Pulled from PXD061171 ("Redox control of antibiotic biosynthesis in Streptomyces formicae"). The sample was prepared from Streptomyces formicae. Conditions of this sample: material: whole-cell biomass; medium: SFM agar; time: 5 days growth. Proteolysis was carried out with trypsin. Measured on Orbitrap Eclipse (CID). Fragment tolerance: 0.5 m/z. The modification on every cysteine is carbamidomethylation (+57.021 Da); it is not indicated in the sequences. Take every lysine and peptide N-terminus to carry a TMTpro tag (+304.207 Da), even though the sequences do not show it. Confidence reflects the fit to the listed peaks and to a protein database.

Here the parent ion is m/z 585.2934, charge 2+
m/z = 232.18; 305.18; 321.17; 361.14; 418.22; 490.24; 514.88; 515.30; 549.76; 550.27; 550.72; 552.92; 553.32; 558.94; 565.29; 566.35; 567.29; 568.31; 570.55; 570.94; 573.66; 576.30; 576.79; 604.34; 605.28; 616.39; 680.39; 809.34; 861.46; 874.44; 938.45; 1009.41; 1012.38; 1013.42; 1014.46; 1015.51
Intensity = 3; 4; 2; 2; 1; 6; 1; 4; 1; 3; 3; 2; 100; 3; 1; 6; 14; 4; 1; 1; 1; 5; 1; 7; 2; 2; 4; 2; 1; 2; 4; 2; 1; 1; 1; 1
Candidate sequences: {"IM(ox)DEEGR": "90%"}
Modified residues: oxidation on M2
Elemental formula: C41[13C]7H81N11[15N]2O18S
Theoretical neutral mass: 1168.5719 Da
Precursor mass error: +0.3 ppm
Explained intensity: 12%
Cleavages seen: 3 of 6
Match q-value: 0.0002
Species: Streptomyces formicae
Precursor neutral mass: 1168.572 Da
Marked peaks:
m/z 232.18: y2
m/z 361.14: y3
m/z 490.24: y4
m/z 576.30: precursor-18^2+
m/z 680.39: b3
m/z 938.45: b5